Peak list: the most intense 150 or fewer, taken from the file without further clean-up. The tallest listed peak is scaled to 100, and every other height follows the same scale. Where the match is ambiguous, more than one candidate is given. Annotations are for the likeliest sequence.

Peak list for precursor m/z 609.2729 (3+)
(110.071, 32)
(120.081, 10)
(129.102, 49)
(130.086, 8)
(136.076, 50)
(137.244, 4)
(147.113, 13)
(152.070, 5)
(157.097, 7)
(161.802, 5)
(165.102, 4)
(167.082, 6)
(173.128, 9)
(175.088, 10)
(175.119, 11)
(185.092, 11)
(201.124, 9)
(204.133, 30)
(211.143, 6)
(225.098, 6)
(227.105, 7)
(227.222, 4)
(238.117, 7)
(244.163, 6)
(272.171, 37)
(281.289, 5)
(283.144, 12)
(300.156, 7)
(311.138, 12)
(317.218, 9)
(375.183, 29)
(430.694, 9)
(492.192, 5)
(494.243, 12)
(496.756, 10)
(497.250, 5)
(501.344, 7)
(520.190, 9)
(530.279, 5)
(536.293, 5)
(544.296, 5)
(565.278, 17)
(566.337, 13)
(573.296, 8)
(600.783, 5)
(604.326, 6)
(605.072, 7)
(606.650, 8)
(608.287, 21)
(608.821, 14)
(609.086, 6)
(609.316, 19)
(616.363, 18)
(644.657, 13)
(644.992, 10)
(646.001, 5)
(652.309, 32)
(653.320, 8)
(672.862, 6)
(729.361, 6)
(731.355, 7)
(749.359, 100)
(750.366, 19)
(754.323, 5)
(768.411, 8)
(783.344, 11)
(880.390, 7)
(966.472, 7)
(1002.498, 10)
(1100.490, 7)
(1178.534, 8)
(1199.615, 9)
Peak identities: 120.08 is imm(F) | 136.08 is imm(Y) | 175.12 is y1 | 283.14 is y5(2+) | 311.14 is b2 | 375.18 is y7(2+) | 494.24 is y4 | 565.28 is y5 | 652.31 is y6 | 731.36 is y7-18 | 749.36 is y7 | 750.37 is y7 M+1 | 783.34 is b7 | 880.39 is y8 | 1100.49 is y10
Proposed peptide: YFVQGMGYMPSASMTR
Probability correct: 0.99
Formula: C80H120N20O23S3; Matched intensity: 37%; Order not shown by the fragments: Y1-F2, V3-M6, S13-T15

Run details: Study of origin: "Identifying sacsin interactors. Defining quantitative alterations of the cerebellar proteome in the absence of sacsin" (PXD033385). The study's record names Homo sapiens and Mus musculus. Protease used: trypsin. The method of fragmentation was HCD.